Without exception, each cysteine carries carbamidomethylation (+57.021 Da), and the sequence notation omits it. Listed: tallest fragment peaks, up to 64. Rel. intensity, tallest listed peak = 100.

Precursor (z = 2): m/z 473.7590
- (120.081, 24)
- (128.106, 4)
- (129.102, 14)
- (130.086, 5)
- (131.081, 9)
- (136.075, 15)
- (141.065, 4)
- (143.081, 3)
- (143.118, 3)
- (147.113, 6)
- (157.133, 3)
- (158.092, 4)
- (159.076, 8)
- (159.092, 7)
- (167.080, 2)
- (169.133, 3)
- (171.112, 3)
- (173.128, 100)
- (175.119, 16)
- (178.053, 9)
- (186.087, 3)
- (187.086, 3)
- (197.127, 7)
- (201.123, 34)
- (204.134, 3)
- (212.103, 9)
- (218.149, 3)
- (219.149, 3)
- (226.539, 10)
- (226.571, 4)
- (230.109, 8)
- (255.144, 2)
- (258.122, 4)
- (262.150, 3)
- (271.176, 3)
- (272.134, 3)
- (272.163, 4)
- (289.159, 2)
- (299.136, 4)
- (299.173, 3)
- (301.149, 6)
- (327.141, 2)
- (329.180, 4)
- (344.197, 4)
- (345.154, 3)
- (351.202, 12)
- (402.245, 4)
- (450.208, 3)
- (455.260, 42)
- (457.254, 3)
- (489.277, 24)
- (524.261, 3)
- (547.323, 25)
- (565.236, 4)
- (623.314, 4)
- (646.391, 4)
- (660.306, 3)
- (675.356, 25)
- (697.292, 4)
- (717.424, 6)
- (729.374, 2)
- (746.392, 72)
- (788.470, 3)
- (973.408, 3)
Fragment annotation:
| m/z | ion |
|---|---|
| 175.119 | y1 +R |
| 289.159 | y2 +N |
| 402.245 | y3 +I |
| 489.277 | y4 +S |
| 675.356 | y5 +W |
| 746.392 | y6 +A |
| 201.123 | b2 +TV |
| 272.163 | b3 +A |
| 158.092 | y1-NH3 |
| 272.134 | y2-NH3 |
| 329.180 | y5-H2O++ |
| 173.128 | a2 |
| 143.118 | VA-CO internal |
| 171.112 | VA internal |
| 258.122 | AW internal |
| 345.154 | AWS internal |
| 159.092 | immonium W |
Hits:
1. TVAWSINR (prob. 99%)
Calculated mass: 945.5032 Da
Intensity explained: 50%
From protein: ABC transporter substrate-binding protein (CBS1_05495, A0ABX5QRX1)
Protein's organism: Fervidobacterium changbaicum
Measured neutral mass: 945.503 Da

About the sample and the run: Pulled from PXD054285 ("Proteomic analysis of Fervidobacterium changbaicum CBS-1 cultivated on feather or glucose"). The biological material was derived from Fervidobacterium changbaicum. Sample conditions: strain: CBS-1; genome: CP026721. Digestion: trypsin. The instrument used was Orbitrap Exploris 480.